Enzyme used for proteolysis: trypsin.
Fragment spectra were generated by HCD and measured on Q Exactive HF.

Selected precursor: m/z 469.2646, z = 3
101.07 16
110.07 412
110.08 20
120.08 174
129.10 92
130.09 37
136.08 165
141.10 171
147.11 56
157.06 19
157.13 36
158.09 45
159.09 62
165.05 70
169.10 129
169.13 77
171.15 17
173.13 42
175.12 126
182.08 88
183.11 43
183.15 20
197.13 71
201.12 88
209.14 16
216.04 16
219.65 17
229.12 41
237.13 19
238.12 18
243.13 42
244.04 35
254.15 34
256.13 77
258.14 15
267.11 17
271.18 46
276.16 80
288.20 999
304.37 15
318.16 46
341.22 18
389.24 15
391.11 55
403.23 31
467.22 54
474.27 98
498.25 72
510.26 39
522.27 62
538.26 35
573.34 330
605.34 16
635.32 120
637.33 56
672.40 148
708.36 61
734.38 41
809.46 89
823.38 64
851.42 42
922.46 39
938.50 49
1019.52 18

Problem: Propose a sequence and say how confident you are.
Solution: VPASLEHVVADLR [near certain]

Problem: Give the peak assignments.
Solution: 288.20 [y2], 110.07 [Imm-H], 573.34 [y5], 141.10 [int(PA-CO)], 672.40 [y6], 169.10 [int(PA)], 175.12 [y1], 635.32 [int(PASLEH)], 474.27 [y4], 809.46 [y7], 201.12 [int(SL)], 256.13 [int(PAS)], 169.13 [a2], 498.25 [int(PASLE)], 197.13 [b2], 467.22 [int(SLEH)], 938.50 [y8], 271.18 [y2-NH3], 158.09 [y1-NH3], 183.11 [int(SL-H2O)], 243.13 [int(LE)], 173.13 [int(SL-CO)], 229.12 [int(DL)], 734.38 [b7], 403.23 [y3], 237.13 [int(HV)], 238.12 [int(PAS-H2O)], 267.11 [int(EH)], 209.14 [int(HV-CO)], 605.34 [y11++]

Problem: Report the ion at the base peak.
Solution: m/z 288.20 is due to y2, that is, the last 2 residues (LR), charge 1+.

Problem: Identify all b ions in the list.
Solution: b2 and b7.